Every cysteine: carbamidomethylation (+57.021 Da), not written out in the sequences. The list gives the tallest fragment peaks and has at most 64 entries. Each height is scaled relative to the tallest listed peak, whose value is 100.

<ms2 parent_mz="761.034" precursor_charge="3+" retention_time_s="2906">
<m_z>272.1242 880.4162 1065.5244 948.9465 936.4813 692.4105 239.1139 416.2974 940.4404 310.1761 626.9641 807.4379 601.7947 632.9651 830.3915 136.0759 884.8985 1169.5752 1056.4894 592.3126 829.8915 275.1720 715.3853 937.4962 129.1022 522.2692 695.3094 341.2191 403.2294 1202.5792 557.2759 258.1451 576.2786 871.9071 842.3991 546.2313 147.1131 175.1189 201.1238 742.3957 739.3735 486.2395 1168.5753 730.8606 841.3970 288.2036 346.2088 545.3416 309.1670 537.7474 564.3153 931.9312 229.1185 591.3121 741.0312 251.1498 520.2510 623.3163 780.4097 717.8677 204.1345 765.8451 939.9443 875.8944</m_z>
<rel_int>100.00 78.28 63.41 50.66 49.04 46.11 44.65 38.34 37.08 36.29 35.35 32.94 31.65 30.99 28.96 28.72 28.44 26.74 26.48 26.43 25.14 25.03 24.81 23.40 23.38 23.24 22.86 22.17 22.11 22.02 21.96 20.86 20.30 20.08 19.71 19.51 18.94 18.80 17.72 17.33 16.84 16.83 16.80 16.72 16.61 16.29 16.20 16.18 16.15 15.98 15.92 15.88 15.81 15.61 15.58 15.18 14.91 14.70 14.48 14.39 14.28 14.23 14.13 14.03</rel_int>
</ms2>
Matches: {"[Carbamyl]-DLIHTGVANDHEEDFELRK": "99%"}
Formula: C97H149N29O35
Share of listed intensity explained: 51%
Source protein: Transportin-3 (TNPO3, Q9Y5L0)
Protein positions: 801-819
Measured neutral mass: 2280.080 Da
Assigned peaks:
129.1022 → y1-H2O
147.1131 → y1
239.1139 → int(HT)
251.1498 → int(IH)
258.1451 → int(TGV)
272.1242 → b2
416.2974 → y3
522.2692 → b4
545.3416 → y4
601.7947 → y9 2+
623.3163 → b5
632.9651 → y16 3+
692.4105 → y5
807.4379 → y6
829.8915 → y14 2+
830.3915 → y14 2+ isotope
871.9071 → y15-NH3 2+
880.4162 → y15 2+
936.4813 → y7
939.9443 → y16-H2O 2+
940.4404 → y16-NH3 2+
948.9465 → y16 2+
1065.5244 → y8
1202.5792 → y9

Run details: The sample under study is from Homo sapiens. Experimental condition: clinical group: histologically normal; time: adult; material: CD4+ T cells; extract: basic reversed-phase peptide fractionation; method: basic reversed-phase fractionation, LTQ Orbitrap Elite; fraction: 21. Proteolysis was carried out with trypsin. Fragmentation by HCD.